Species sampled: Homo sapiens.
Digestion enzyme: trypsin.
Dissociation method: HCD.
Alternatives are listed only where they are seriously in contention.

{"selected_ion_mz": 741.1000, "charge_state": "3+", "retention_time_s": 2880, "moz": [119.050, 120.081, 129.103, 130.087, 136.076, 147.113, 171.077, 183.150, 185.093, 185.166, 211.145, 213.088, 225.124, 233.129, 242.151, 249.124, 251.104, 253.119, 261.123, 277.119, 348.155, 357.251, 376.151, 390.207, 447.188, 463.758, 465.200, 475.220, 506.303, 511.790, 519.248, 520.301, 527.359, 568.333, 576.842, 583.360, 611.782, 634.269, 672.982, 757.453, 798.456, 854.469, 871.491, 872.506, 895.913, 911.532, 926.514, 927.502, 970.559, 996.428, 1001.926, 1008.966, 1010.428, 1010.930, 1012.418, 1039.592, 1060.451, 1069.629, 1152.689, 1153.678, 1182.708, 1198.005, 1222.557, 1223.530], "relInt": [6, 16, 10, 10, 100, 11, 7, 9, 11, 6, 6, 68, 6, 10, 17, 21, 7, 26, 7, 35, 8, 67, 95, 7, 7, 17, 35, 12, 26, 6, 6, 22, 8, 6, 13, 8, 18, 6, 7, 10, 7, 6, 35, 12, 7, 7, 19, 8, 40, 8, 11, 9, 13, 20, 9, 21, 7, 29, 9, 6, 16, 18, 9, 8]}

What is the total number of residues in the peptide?
It contains 21 residues.

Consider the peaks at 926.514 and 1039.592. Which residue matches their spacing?
A residue mass of 113.084, that of leucine or isoleucine (L/I), matches the observed gap of 113.078.

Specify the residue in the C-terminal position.
K, that is, lysine.

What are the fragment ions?
y1-H2O 129.103
y1-NH3 130.087
y1 147.113
b2-NH3 225.124
b2 242.151
y3 357.251
b9^2 463.758
b10-NH3^2 511.790
b10^2 520.301
y5 527.359
b11-NH3^2 568.333
b11^2 576.842
y7 757.453
y8-NH3 854.469
y8 871.491
b9 926.514
y9 970.559
b10 1039.592
y10 1069.629
y11 1182.708

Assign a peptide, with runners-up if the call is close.
LQSQKGVQGIIVVNTEGIPIK (prob. 90%)

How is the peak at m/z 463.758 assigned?
The ion b9^2 accounts for m/z 463.758: the first 9 residues (LQSQKGVQG), charge 2+.